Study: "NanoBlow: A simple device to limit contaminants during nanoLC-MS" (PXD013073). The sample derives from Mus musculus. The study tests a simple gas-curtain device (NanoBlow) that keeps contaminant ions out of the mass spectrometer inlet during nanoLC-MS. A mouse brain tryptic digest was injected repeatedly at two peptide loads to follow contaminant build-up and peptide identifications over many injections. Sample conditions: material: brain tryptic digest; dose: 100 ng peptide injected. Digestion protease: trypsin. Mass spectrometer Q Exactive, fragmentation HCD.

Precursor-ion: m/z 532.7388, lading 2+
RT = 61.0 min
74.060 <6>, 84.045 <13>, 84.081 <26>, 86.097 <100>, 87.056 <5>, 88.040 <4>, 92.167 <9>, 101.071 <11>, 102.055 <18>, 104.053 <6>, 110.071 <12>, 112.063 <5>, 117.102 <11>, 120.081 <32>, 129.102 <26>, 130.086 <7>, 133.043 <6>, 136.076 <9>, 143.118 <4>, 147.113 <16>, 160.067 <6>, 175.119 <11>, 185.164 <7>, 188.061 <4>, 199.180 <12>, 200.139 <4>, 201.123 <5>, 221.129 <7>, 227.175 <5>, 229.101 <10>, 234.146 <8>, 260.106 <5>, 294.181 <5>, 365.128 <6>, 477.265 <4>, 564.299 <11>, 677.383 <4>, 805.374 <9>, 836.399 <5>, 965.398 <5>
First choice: VC[Carbamidomethyl]C[Carbamidomethyl]GFFFK (confidence 0.99)
PTMs: carbamidomethylation on C2 and carbamidomethylation on C3; Error: +1.0 ppm; Intensity explained: 30%; Backbone bonds with an ion: 4 of 7; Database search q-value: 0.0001; Protein match: Calmodulin-regulated spectrin-associated protein 2 (Camsap2, Q8C1B1); Position in protein: 1131-1138; Organism: Mus musculus; Measured neutral mass: 1063.463 Da
Annotated peaks:
74.060 <6> <?>, 84.045 <13> <?>, 84.081 <26> <immonium K-NH3>, 86.097 <100> <?>, 87.056 <5> <?>, 88.040 <4> <?>, 92.167 <9> <?>, 101.071 <11> <?>, 102.055 <18> <?>, 104.053 <6> <?>, 110.071 <12> <?>, 112.063 <5> <?>, 117.102 <11> <?>, 120.081 <32> <immonium F>, 129.102 <26> <y1-H2O>, 130.086 <7> <y1-NH3>, 133.043 <6> <immonium C(cam)>, 136.076 <9> <?>, 143.118 <4> <?>, 147.113 <16> <y1>, 160.067 <6> <?>, 175.119 <11> <?>, 185.164 <7> <?>, 188.061 <4> <?>, 199.180 <12> <?>, 200.139 <4> <?>, 201.123 <5> <?>, 221.129 <7> <?>, 227.175 <5> <?>, 229.101 <10> <?>, 234.146 <8> <?>, 260.106 <5> <b2>, 294.181 <5> <y2>, 365.128 <6> <?>, 477.265 <4> <?>, 564.299 <11> <?>, 677.383 <4> <?>, 805.374 <9> <y6>, 836.399 <5> <?>, 965.398 <5> <y7>